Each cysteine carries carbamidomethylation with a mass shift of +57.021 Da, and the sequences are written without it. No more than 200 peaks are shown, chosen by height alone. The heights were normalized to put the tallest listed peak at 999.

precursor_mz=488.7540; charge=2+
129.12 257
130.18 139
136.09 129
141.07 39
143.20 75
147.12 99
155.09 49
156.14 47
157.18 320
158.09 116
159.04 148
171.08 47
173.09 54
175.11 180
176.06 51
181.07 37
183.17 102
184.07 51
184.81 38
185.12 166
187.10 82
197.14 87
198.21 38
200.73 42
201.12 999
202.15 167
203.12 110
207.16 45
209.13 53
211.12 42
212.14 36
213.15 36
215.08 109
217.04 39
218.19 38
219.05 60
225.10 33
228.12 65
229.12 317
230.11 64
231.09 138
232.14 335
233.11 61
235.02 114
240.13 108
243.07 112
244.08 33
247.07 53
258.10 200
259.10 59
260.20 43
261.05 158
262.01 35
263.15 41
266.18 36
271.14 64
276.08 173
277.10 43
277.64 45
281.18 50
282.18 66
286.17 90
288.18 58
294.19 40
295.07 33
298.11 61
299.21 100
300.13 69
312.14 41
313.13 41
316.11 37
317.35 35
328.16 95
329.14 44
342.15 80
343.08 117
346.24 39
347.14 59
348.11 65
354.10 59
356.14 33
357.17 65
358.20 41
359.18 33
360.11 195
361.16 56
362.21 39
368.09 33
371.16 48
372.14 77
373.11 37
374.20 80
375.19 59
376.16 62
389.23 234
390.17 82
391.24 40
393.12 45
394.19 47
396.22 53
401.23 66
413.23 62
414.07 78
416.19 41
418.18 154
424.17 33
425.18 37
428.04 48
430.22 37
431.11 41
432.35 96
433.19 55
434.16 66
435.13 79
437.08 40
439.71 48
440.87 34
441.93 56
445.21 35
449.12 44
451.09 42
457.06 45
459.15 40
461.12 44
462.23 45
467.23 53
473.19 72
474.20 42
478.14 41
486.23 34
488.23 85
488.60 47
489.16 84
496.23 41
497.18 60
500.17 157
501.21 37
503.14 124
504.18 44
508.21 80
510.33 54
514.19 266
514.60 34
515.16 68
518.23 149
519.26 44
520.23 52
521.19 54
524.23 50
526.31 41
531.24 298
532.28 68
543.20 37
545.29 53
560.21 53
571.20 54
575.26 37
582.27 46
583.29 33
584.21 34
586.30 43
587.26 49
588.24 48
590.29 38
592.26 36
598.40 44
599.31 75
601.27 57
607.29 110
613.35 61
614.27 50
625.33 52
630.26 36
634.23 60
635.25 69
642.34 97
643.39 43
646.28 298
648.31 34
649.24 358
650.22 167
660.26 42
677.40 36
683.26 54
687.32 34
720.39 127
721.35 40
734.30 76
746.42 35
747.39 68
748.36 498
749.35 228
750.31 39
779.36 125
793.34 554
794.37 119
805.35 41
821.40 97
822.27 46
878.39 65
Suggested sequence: DLVMELEK
Confidence: very strong, 99%
Calculated mass: 975.4947 Da; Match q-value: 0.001; From protein: 3'-5' exonuclease (Tery_1621, Q115C4); Neutral mass: 975.493 Da; Residues the ladder does not order: D1-L2
Peak assignments: 201.12 = a2, 748.36 = y6, 649.24 = y5, 229.12 = b2, 389.23 = y3, 749.35 = y6 iso1, 258.10 = y2-H2O, 276.08 = y2, 650.22 = y5 iso1, 518.23 = y4, 147.12 = y1, 328.16 = b3, 390.17 = y3 iso1, 683.26 = b6-H2O, 519.26 = y4 iso1, 459.15 = b4

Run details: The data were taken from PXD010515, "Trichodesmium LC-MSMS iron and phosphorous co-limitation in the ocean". The sample under study is from Trichodesmium erythraeum IMS101. The sample was digested using trypsin. Data were collected on Orbitrap Fusion. Fragment masses are of low resolution, good to about 0.5 m/z.